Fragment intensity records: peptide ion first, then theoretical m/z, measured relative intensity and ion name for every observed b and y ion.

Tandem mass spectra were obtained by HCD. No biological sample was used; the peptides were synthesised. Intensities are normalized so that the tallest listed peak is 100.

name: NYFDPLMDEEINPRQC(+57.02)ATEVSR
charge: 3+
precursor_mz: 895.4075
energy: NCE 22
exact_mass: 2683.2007
data:
- [175.119, 2, "y1"]
- [278.114, 20, "b2"]
- [425.182, 9, "b3"]
- [540.209, 12, "b4"]
- [602.299, 4, "y10++"]
- [659.320, 5, "y11++"]
- [715.862, 3, "y12++"]
- [750.346, 3, "b6"]
- [780.383, 2, "y13++"]
- [844.905, 9, "y14++"]
- [881.386, 3, "b7"]
- [902.418, 16, "y15++"]
- [967.938, 14, "y16++"]
- [1024.480, 7, "y17++"]
- [1073.007, 100, "y18++"]
- [1130.520, 49, "y19++"]
- [1204.054, 61, "y20++"]
- [1430.717, 2, "y12"]

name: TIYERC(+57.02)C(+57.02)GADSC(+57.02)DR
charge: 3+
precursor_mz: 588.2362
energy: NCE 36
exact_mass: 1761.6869
data:
- [175.119, 15, "y1"]
- [215.139, 9, "b2"]
- [290.146, 2, "y2"]
- [450.177, 2, "y3"]
- [537.209, 27, "y4"]
- [550.681, 1, "y9++"]
- [628.732, 10, "y10++"]
- [652.236, 8, "y5"]
- [693.253, 12, "y11++"]
- [723.273, 3, "y6"]
- [774.785, 100, "y12++"]
- [780.294, 8, "y7"]
- [831.327, 6, "y13++"]
- [940.325, 5, "y8"]
- [1100.355, 5, "y9"]

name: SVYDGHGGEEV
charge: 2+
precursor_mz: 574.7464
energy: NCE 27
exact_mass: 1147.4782
data:
- [118.086, 15, "y1"]
- [187.108, 30, "b2"]
- [481.696, 7, "y9++"]
- [684.295, 11, "y7"]
- [799.322, 12, "y8"]
- [902.364, 10, "b9"]
- [962.385, 100, "y9"]
- [1031.406, 21, "b10"]

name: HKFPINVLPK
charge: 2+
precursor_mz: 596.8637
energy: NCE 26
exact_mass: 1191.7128
data:
- [147.113, 13, "y1"]
- [244.166, 73, "y2"]
- [266.161, 46, "b2"]
- [357.250, 8, "y3"]
- [413.230, 20, "b3"]
- [418.742, 7, "b7++"]
- [475.285, 3, "b8++"]
- [528.334, 17, "y9++"]
- [780.498, 41, "y7"]
- [836.478, 3, "b7"]
- [927.566, 100, "y8"]
- [949.562, 48, "b8"]
- [1055.661, 11, "y9"]

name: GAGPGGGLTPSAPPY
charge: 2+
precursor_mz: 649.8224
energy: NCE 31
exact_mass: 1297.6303
data:
- [129.066, 1, "b2"]
- [182.081, 10, "y1"]
- [186.087, 1, "b3"]
- [279.134, 46, "y2"]
- [283.140, 1, "b4"]
- [340.162, 1, "b5"]
- [376.187, 100, "y3"]
- [397.183, 1, "b6"]
- [447.224, 3, "y4"]
- [454.204, 1, "b7"]
- [567.289, 3, "b8"]
- [631.309, 5, "y6"]
- [668.336, 5, "b9"]
- [732.356, 1, "y7"]
- [765.389, 1, "b10"]
- [852.421, 1, "b11"]
- [923.458, 21, "b12"]
- [1020.511, 1, "b13"]
- [1117.564, 1, "b14"]

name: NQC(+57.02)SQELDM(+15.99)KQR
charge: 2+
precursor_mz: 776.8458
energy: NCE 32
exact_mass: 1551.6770
data:
- [175.119, 34, "y1"]
- [243.109, 100, "b2"]
- [303.178, 37, "y2"]
- [403.139, 42, "b3"]
- [431.272, 20, "y3"]
- [490.171, 8, "b4"]
- [575.780, 8, "y9++"]
- [578.308, 46, "y4"]
- [618.230, 3, "b5"]
- [655.795, 43, "y10++"]
- [693.335, 40, "y5"]
- [719.824, 17, "y11++"]
- [747.273, 10, "b6"]
- [806.419, 45, "y6"]
- [860.357, 3, "b7"]
- [935.461, 44, "y7"]
- [975.384, 4, "b8"]
- [1063.520, 29, "y8"]
- [1150.552, 62, "y9"]
- [1310.583, 62, "y10"]

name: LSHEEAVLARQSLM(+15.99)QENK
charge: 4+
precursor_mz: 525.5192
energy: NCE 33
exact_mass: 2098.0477
data:
- [131.081, 1, "y2++"]
- [147.113, 19, "y1"]
- [201.123, 5, "b2"]
- [261.156, 39, "y2"]
- [298.637, 4, "b5++"]
- [333.150, 5, "y5++"]
- [334.156, 8, "b6++"]
- [338.182, 15, "b3"]
- [383.690, 2, "b7++"]
- [390.198, 10, "y3"]
- [412.223, 3, "b11+++"]
- [440.232, 6, "b8++"]
- [441.233, 3, "b12+++"]
- [445.235, 2, "y11+++"]
- [467.225, 14, "b4"]
- [518.257, 21, "y4"]
- [553.801, 9, "b10++"]
- [575.288, 12, "y9++"]
- [596.267, 37, "b5"]
- [610.806, 100, "y10++"]
- [617.831, 22, "b11++"]
- [633.651, 6, "y16+++"]
- [661.347, 46, "b12++"]
- [662.662, 11, "y17+++"]
- [665.292, 40, "y5"]
- [716.882, 17, "y12++"]
- [717.889, 14, "b13++"]
- [752.401, 8, "y13++"]
- [766.373, 50, "b7"]
- [778.376, 4, "y6"]
- [791.406, 4, "b14++"]
- [816.922, 3, "y14++"]
- [879.457, 4, "b8"]
- [881.444, 5, "y15++"]
- [950.494, 2, "b9"]
- [993.489, 2, "y17++"]

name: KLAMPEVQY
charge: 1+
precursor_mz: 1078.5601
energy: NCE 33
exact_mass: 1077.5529
data:
- [242.186, 2, "b2"]
- [310.140, 23, "y2"]
- [313.223, 6, "b3"]
- [409.208, 19, "y3"]
- [444.264, 36, "b4"]
- [635.304, 100, "y5"]
- [670.359, 20, "b6"]
- [766.344, 16, "y6"]
- [769.428, 39, "b7"]
- [897.486, 20, "b8"]

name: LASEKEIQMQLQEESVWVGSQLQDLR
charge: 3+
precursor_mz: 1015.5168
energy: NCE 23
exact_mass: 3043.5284
data:
- [175.119, 11, "y1"]
- [288.203, 12, "y2"]
- [403.230, 13, "y3"]
- [531.289, 15, "y4"]
- [579.795, 4, "b10++"]
- [601.320, 15, "y10++"]
- [644.373, 11, "y5"]
- [658.341, 3, "b6"]
- [700.366, 4, "b12++"]
- [764.887, 7, "b13++"]
- [771.425, 10, "b7"]
- [772.431, 12, "y6"]
- [829.409, 11, "b14++"]
- [859.463, 19, "y7"]
- [872.925, 8, "b15++"]
- [916.485, 100, "y8"]
- [922.459, 10, "b16++"]
- [943.984, 6, "y16++"]
- [1030.524, 9, "b9"]
- [1065.033, 13, "b18++"]
- [1137.563, 6, "y19++"]
- [1158.582, 10, "b10"]
- [1201.632, 52, "y10"]
- [1258.626, 9, "y21++"]
- [1271.666, 8, "b11"]
- [1300.701, 7, "y11"]
- [1387.733, 10, "y12"]

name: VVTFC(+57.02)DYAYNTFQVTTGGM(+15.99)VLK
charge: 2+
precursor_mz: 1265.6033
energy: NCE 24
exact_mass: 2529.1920
data:
- [147.113, 4, "y1"]
- [199.144, 6, "b2"]
- [260.197, 7, "y2"]
- [300.192, 14, "b3"]
- [359.265, 7, "y3"]
- [563.322, 7, "y5"]
- [620.344, 43, "y6"]
- [721.391, 38, "y7"]
- [722.318, 12, "b6"]
- [822.439, 100, "y8"]
- [885.381, 20, "b7"]
- [921.507, 52, "y9"]
- [956.418, 34, "b8"]
- [1049.566, 48, "y10"]
- [1116.011, 15, "y19++"]
- [1119.482, 34, "b9"]
- [1166.535, 23, "y20++"]
- [1196.634, 47, "y11"]
- [1297.682, 32, "y12"]
- [1334.572, 17, "b11"]
- [1411.725, 87, "y13"]
- [1574.788, 59, "y14"]
- [1609.699, 8, "b13"]
- [1645.825, 33, "y15"]
- [1708.768, 14, "b14"]
- [1808.889, 13, "y16"]
- [1923.916, 8, "y17"]